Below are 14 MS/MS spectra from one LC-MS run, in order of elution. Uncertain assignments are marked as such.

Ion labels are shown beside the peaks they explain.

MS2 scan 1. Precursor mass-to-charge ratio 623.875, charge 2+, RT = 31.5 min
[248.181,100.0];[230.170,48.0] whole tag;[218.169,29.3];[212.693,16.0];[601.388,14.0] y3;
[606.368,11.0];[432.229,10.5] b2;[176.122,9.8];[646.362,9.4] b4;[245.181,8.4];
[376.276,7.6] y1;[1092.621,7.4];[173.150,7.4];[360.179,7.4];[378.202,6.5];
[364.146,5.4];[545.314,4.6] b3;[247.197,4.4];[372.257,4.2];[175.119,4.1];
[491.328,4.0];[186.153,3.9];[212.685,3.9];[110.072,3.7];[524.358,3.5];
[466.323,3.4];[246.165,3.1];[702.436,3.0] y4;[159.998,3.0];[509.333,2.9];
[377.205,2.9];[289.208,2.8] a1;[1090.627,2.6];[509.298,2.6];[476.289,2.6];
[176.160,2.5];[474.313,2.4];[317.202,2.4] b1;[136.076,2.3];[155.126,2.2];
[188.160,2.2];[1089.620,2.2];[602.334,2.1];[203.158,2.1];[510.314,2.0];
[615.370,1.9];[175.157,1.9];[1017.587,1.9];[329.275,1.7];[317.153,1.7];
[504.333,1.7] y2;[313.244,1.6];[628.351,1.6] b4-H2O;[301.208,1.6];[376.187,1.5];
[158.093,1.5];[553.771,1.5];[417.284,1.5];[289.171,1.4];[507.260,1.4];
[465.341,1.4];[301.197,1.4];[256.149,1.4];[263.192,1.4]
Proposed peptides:
#1 [TMT6plex]-SDLTPQK[TMT6plex]	0.90
Calculated mass: 1245.7334 Da
Matched intensity: 25%
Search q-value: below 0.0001
Neutral mass: 1245.735 Da

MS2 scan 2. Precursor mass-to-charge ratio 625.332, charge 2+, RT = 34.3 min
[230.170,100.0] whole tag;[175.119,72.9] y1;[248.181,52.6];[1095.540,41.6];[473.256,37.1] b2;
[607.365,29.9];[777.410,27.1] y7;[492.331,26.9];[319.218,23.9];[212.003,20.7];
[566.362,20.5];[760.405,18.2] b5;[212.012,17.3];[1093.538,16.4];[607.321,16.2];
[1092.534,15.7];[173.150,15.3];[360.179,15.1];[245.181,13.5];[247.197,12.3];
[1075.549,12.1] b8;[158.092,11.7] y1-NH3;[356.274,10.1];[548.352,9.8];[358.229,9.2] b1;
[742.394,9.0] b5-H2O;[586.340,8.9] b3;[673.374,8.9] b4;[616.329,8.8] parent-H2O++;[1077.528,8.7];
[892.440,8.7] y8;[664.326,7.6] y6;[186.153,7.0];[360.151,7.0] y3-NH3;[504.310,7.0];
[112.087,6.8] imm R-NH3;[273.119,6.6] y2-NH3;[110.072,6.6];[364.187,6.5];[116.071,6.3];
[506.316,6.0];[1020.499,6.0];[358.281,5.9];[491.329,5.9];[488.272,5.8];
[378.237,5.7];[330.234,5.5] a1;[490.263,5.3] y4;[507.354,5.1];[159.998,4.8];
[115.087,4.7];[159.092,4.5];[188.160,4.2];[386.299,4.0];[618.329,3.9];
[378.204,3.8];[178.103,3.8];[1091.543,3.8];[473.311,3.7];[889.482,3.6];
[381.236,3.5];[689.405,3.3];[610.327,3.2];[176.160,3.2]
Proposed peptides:
#1 [TMT6plex]-QDLSSLSDR	0.99
Calculated mass: 1248.6513 Da
Matched intensity: 43%
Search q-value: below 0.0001
Neutral mass: 1248.649 Da

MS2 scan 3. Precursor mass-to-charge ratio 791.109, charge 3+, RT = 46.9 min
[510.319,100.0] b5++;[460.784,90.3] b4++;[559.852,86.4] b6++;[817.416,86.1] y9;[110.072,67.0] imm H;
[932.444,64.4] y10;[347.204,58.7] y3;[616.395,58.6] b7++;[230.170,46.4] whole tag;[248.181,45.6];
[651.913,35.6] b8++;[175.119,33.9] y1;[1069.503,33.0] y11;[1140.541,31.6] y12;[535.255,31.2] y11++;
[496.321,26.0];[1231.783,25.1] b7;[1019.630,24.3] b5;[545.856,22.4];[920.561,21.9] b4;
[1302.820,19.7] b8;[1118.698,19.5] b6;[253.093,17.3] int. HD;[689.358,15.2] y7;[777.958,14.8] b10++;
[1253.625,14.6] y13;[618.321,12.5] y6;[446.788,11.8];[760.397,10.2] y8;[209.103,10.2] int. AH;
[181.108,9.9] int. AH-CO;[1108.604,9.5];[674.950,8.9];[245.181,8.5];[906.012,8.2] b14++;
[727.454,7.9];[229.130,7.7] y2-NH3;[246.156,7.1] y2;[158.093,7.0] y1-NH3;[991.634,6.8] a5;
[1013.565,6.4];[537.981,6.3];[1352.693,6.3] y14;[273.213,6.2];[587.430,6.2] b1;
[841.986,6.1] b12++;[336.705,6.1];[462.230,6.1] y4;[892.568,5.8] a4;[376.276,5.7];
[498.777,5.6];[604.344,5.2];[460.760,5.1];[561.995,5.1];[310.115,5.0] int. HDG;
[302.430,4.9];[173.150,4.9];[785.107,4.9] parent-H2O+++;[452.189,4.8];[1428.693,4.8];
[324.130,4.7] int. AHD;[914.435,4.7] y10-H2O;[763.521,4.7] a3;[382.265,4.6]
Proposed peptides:
#1 [TMT6plex]-K[TMT6plex]GFEVVLAHDGAAGVDTAR	0.99
Calculated mass: 2370.3061 Da
Matched intensity: 84%
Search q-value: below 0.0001
Neutral mass: 2370.305 Da

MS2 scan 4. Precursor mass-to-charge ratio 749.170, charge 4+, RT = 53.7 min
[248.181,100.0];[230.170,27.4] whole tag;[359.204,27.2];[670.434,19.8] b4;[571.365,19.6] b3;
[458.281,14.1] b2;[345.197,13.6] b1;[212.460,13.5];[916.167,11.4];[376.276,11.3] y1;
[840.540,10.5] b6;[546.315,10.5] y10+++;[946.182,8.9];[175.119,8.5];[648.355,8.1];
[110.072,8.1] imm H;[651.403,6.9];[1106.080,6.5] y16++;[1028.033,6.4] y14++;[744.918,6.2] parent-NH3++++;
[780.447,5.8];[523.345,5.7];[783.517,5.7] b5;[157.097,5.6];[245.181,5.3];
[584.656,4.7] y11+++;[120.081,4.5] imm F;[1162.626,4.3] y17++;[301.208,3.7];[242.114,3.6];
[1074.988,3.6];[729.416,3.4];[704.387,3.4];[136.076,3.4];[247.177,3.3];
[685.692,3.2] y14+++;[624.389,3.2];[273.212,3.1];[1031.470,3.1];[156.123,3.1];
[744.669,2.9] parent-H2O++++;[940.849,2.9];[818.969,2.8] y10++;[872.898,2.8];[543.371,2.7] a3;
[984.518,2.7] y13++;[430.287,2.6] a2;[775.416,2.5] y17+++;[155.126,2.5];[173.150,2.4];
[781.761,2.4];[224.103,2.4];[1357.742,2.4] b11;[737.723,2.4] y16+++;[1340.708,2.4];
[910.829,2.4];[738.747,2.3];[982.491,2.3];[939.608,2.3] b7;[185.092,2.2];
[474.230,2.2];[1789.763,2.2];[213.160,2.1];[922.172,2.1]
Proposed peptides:
#1 [TMT6plex]-DIIVLGVSTDDSSSHEQFK[TMT6plex]TK[TMT6plex]	0.99
Calculated mass: 2992.6326 Da
Matched intensity: 42%
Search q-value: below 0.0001
Neutral mass: 2992.651 Da

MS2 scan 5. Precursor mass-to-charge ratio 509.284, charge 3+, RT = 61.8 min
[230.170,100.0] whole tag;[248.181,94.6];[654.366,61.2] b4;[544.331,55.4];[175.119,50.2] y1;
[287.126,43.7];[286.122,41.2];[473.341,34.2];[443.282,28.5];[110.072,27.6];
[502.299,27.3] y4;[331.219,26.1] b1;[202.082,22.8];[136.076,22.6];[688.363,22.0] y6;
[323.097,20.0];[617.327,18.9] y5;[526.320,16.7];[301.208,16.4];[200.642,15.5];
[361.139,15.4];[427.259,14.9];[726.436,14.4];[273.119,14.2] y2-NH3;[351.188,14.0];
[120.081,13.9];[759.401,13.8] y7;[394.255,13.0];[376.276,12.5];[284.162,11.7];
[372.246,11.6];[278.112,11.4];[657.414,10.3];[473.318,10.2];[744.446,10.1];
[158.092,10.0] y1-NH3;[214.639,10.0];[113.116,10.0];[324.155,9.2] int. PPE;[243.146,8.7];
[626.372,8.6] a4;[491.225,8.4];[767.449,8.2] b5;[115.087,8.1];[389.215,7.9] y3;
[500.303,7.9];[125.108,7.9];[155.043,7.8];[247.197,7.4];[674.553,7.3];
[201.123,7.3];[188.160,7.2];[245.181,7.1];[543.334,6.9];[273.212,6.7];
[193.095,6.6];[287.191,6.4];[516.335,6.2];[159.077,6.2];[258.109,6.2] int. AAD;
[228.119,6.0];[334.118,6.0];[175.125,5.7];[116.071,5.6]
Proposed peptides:
#1 [TMT6plex]-TPPELAADIVDR	0.99
Calculated mass: 1524.8351 Da
Matched intensity: 33%
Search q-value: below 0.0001
Neutral mass: 1524.830 Da

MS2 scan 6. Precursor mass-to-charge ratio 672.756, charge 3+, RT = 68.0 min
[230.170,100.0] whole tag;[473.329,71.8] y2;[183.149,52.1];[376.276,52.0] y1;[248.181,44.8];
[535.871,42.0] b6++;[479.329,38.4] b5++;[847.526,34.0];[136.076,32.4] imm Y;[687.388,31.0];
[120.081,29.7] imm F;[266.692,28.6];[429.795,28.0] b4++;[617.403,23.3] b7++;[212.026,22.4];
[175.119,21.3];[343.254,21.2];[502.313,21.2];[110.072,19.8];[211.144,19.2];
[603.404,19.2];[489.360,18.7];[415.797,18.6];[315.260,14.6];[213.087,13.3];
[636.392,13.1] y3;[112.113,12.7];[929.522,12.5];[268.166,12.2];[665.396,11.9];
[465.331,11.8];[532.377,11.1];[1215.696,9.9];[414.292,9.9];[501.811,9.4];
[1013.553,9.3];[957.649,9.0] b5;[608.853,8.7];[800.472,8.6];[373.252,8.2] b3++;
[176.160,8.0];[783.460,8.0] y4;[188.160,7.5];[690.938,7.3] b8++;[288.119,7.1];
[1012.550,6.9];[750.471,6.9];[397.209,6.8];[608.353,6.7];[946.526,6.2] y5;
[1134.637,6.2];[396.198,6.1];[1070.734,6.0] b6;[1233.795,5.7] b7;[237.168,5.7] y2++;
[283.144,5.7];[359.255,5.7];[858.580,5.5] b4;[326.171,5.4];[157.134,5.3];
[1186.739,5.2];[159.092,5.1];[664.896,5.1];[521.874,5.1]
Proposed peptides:
#1 [TMT6plex]-GK[TMT6plex]TIVLYFYPK[TMT6plex]	0.99
Calculated mass: 2015.2428 Da
Matched intensity: 44%
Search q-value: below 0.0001
Neutral mass: 2015.246 Da

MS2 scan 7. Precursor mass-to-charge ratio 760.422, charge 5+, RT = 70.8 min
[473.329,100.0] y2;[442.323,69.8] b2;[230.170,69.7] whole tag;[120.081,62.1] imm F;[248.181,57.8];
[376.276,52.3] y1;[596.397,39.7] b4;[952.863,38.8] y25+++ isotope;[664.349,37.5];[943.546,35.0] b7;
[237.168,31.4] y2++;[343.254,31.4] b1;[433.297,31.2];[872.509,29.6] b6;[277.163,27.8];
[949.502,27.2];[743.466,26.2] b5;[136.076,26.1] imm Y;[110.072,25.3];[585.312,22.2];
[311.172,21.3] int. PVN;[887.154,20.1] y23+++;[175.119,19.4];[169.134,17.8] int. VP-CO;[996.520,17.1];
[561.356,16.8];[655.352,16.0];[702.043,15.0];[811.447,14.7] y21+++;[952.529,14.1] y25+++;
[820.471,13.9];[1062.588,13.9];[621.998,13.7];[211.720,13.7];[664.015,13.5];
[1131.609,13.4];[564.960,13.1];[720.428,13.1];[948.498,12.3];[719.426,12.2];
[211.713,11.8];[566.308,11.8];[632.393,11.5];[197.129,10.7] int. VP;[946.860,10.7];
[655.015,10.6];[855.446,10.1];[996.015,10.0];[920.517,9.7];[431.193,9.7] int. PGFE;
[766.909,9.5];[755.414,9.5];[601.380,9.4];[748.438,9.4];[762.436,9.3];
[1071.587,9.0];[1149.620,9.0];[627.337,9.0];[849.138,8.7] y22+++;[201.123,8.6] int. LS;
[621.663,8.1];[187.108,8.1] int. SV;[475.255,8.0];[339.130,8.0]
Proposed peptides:
#1 [TMT6plex]-LVPGFEAPVNLAYSQGNRSASVRIPLSGTNPK[TMT6plex]	0.90
Calculated mass: 3797.0994 Da
Matched intensity: 54%
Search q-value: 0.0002
Neutral mass: 3797.074 Da
Probably co-isolated: [TMT6plex]-FGNFAEAHK[TMT6plex]DDLGQLLTSAQGK[TMT6plex], charge 4, m/z 759.42; its peaks: 433.297 -> y2 | 561.356 -> y3 | 632.393 -> y4 | 719.426 -> y5 | 820.471 -> y6

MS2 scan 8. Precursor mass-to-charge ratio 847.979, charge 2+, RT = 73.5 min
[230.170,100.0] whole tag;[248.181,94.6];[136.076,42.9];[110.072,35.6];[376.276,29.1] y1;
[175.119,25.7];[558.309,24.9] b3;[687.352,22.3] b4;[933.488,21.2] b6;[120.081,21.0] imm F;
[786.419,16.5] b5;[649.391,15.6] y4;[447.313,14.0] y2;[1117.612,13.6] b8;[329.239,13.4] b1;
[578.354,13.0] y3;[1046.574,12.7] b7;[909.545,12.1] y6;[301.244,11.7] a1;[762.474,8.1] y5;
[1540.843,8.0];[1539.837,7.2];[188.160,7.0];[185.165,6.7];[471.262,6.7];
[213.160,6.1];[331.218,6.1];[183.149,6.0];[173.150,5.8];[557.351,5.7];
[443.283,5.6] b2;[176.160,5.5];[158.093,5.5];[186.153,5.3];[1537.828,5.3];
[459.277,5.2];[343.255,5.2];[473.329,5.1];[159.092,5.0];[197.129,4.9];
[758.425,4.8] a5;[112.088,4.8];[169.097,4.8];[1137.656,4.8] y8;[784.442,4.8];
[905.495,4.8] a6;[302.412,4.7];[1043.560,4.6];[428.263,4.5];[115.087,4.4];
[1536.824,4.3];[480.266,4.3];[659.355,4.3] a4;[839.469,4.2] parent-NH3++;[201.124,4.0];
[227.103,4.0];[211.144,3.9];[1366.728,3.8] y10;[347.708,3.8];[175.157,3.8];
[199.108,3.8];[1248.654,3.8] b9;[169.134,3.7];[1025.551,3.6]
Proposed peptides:
#1 [TMT6plex]-VNDEVFIAMAK[TMT6plex]	0.99
Calculated mass: 1693.9479 Da
Matched intensity: 50%
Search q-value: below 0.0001
Neutral mass: 1693.943 Da

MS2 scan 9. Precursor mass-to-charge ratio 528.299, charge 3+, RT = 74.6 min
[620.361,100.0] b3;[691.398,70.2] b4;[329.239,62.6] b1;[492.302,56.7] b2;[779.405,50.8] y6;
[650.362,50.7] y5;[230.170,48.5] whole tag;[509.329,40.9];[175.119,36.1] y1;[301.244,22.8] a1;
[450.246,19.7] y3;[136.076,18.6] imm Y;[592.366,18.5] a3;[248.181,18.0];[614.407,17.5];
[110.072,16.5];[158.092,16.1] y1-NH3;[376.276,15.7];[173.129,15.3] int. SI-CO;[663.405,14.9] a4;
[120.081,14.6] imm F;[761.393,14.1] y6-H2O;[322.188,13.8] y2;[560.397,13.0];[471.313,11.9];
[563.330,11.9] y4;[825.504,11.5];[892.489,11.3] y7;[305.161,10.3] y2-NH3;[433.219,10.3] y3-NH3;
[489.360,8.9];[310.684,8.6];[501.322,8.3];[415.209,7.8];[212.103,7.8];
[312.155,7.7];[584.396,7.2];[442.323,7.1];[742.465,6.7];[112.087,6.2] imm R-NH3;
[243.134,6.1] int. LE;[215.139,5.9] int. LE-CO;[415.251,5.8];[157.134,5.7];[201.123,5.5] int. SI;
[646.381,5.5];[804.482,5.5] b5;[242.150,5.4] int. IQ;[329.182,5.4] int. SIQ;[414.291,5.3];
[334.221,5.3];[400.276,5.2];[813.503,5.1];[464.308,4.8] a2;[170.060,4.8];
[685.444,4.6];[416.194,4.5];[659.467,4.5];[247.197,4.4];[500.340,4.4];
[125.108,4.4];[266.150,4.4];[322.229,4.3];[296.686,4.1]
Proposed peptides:
#1 [TMT6plex]-VYQALESIQFR	0.99
Calculated mass: 1581.8718 Da
Matched intensity: 71%
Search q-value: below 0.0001
Neutral mass: 1581.875 Da

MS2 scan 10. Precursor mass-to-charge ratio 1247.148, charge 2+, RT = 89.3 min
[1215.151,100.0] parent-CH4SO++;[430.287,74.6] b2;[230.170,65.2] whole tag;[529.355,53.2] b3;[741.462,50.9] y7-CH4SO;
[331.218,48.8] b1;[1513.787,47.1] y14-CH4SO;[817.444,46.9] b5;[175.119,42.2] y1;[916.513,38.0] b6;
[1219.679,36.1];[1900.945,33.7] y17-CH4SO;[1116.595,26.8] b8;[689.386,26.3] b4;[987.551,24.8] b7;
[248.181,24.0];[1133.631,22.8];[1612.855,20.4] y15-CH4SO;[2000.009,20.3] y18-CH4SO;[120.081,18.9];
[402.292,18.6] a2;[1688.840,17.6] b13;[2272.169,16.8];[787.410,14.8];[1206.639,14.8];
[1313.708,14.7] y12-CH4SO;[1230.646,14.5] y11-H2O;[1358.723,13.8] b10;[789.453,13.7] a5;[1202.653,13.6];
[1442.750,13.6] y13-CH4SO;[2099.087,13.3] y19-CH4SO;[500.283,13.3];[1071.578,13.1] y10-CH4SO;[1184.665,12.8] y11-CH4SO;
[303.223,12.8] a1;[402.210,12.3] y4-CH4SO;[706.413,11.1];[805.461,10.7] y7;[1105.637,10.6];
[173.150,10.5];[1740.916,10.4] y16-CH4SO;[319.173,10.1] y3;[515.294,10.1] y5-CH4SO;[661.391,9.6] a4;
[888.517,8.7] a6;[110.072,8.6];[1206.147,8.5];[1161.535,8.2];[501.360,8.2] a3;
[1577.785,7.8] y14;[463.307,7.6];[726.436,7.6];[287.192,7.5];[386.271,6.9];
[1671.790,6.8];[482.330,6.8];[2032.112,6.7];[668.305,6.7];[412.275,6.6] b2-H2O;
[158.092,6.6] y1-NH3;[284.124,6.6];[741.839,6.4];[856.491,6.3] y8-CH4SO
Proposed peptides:
#1 [TMT6plex]-TVVC[Carbamidomethyl]QVAEEINTDLIIM[Oxidation]GSR	0.99
Calculated mass: 2492.2818 Da
Matched intensity: 77%
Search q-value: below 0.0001
Neutral mass: 2492.281 Da

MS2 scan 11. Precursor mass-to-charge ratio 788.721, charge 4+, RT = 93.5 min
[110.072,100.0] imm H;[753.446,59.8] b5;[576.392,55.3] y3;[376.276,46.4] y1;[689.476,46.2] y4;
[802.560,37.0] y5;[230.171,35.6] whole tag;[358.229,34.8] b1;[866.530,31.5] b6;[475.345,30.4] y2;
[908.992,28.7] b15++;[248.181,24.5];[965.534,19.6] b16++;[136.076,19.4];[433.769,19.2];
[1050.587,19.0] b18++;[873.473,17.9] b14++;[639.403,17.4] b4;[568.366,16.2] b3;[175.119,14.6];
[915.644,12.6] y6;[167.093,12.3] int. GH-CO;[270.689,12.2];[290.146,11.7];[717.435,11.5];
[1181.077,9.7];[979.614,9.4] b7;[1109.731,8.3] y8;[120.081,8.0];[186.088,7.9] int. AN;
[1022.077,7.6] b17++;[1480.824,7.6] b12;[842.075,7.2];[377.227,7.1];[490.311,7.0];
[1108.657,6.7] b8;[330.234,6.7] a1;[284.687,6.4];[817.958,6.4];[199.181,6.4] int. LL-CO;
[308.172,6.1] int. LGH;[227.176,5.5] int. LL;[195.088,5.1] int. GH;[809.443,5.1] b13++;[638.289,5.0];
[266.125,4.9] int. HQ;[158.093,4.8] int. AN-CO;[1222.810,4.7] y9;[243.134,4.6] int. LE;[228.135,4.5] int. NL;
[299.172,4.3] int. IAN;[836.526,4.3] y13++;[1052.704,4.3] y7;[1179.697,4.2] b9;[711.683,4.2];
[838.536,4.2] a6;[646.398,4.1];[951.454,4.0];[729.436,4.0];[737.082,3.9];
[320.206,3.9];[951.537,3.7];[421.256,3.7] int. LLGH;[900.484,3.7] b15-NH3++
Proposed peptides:
#1 [TMT6plex]-QPIANLLEATAEHQALLGHLLLTVK[TMT6plex]	0.99
Calculated mass: 3150.8534 Da
Matched intensity: 79%
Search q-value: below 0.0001
Neutral mass: 3150.855 Da

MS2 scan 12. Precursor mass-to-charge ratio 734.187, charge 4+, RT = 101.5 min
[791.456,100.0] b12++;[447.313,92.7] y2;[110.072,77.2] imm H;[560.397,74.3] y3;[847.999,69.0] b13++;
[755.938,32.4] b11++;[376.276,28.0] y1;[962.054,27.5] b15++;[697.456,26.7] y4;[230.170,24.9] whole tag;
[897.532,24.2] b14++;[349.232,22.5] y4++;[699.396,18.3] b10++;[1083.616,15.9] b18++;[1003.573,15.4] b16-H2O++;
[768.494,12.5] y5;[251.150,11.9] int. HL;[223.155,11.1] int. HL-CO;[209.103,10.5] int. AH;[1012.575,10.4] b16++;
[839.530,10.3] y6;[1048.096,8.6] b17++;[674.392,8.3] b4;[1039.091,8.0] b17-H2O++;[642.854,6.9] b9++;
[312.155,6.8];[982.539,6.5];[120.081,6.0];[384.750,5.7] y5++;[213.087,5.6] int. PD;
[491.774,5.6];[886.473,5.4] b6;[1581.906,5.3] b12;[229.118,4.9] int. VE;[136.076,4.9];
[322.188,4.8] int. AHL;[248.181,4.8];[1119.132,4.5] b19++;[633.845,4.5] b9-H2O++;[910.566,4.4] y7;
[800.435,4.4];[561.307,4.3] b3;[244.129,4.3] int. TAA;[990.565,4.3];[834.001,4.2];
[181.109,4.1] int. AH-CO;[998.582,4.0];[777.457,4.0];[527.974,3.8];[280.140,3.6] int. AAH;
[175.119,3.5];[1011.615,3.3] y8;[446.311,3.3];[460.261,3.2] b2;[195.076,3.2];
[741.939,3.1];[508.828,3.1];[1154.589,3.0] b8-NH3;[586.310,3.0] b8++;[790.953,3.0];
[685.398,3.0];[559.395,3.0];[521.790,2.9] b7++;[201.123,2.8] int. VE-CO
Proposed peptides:
#1 [TMT6plex]-TETLPDREILLAIVETAAAHLAK[TMT6plex]	0.99
Calculated mass: 2932.7003 Da
Matched intensity: 91%
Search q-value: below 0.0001
Neutral mass: 2932.719 Da

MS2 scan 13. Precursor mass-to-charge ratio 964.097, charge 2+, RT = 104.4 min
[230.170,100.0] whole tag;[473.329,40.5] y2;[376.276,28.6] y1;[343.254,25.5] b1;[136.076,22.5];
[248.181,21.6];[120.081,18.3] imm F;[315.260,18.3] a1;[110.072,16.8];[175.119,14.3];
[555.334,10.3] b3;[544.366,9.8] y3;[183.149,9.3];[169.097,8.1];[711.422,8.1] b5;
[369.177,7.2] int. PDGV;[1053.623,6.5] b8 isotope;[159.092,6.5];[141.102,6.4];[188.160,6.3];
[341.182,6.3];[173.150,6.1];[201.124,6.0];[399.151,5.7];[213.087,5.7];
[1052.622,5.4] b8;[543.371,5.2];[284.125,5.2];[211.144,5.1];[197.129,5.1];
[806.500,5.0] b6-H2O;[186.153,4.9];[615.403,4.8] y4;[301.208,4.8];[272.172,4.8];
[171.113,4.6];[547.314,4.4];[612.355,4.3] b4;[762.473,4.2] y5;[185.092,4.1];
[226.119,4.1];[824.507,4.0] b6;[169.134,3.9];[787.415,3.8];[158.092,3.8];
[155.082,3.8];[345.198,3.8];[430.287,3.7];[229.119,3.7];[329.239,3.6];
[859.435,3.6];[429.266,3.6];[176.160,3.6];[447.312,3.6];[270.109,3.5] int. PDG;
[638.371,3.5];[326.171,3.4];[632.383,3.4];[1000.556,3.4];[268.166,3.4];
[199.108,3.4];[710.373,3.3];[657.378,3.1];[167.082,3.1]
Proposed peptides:
#1 [TMT6plex]-LPDGVILDLFAAPK[TMT6plex]	0.90
Calculated mass: 1926.1596 Da
Matched intensity: 53%
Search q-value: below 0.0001
Neutral mass: 1926.179 Da

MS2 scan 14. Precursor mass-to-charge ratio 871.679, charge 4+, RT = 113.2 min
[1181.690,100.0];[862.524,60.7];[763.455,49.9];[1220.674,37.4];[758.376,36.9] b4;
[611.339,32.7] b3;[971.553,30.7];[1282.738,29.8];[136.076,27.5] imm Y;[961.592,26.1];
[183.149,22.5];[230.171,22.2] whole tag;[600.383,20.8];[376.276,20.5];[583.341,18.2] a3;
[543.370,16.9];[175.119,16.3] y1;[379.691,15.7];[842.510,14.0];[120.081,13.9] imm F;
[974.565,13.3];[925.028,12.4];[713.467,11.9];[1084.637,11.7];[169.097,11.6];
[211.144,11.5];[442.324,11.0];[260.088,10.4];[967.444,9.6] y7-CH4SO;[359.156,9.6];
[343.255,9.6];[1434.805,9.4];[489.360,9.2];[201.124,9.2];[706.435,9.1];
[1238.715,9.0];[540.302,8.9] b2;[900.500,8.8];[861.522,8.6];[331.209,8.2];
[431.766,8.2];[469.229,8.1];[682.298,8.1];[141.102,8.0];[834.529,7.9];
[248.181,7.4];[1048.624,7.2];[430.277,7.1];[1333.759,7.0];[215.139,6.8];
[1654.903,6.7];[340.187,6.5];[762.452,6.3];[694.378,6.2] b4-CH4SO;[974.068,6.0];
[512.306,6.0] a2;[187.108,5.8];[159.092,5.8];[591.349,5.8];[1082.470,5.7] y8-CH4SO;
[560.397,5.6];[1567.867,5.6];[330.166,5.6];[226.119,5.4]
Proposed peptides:
#1 [TMT6plex]-YFAM[Oxidation]PAMTVEDALAQLQLVDHDFYM[Oxidation]FR	0.50
#2 [TMT6plex]-YFAM[Oxidation]PAM[Oxidation]TVEDALAQLQLVDHDFYMFR	0.10
The site of the modification is ambiguous.
Neutral mass: 3482.687 Da

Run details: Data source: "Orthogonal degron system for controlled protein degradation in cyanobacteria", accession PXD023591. Organism(s): Synechococcus elongatus PCC 7942 = FACHB-805. The study installs and optimizes an orthogonal degron system for inducible, controlled protein degradation in the cyanobacterium Synechococcus elongatus PCC 7942. Proteome-wide effects were assessed by TMT-labelled quantitative proteomics comparing uninduced cultures with cultures induced for 2 h and 4 h, three replicates each, all multiplexed in one run. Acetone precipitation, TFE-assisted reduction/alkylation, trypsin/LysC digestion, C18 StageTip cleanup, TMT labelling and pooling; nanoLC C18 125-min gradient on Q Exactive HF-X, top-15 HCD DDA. Sample conditions: strain: PCC 7942; method: TMT labelling, nanoLC-MS/MS Q Exactive HF-X, HCD DDA; mixed conditions: uninduced, 2 h induced, 4 h induced degron system (3 replicates each). Enzyme: trypsin.